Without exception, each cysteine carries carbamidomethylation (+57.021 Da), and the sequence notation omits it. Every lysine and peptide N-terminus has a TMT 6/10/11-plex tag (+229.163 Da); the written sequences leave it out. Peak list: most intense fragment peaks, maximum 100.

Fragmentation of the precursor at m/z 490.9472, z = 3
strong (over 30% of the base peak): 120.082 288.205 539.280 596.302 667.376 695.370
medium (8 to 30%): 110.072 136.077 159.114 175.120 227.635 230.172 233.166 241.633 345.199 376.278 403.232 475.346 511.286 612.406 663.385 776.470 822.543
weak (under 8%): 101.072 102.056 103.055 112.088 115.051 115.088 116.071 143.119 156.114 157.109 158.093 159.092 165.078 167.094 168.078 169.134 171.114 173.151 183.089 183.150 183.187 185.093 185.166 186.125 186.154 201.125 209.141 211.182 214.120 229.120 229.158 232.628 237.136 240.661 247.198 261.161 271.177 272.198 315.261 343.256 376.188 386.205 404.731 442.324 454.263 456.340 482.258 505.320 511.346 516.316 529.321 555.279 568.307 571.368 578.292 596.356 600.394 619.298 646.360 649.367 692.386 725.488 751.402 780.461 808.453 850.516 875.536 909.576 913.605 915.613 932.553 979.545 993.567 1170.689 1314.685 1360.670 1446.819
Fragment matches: y1 +R = 175.120; y2 +L = 288.205; y3 +D = 403.232; y4 +I = 516.316; y5 +F = 663.385; y6 +I = 776.470; y7 +V = 875.536; y8 +G = 932.553; b1 +D = 345.199; b2 +H = 482.258; b2²⁺ = 241.633; b3 +G = 539.280; b4 +G = 596.302; b5 +V = 695.370; b6 +I = 808.453; b6²⁺ = 404.731; y1-H2O = 157.109; y1-NH3 = 158.093; y2-NH3 = 271.177; y3-NH3 = 386.205; y5-NH3 = 646.360; b2-H2O²⁺ = 232.628; b4-H2O = 578.292; a2 = 454.263; a3 = 511.286; a4 = 568.307; a5 = 667.376; a6 = 780.461; internal GG = 115.051; internal ID-CO = 201.125; internal GGV = 214.120; internal ID = 229.120; internal IF-CO = 233.166; internal IF = 261.161; internal FID = 376.188; imm(H) = 110.072; imm(R-NH3) = 112.088; imm(F) = 120.082; tag ion = 230.172
Hits:
1) DHGGVIFIDLR | firm
Elemental formula: C64[13C]4H108N17[15N]O18
Error: +0.3 ppm
Intensity explained: 72%
Backbone bonds with an ion: 10 of 10
Source protein: Aspartate--tRNA(Asp/Asn) ligase (aspS, Q0KEG8)
Protein positions: 32-42
Observed mass: 1469.820 Da
Order not fixed by the main ion series: none

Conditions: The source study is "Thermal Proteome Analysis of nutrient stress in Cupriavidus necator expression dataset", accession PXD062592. Biological source: Cupriavidus necator H16. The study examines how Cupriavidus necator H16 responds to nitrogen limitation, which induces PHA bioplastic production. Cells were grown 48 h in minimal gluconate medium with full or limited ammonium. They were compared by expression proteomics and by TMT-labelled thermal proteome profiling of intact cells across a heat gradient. Cleaved with trypsin. Recorded on Q Exactive. The peak lists were processed by MaxQuant, which moves fragments of known charge to their 1+ m/z.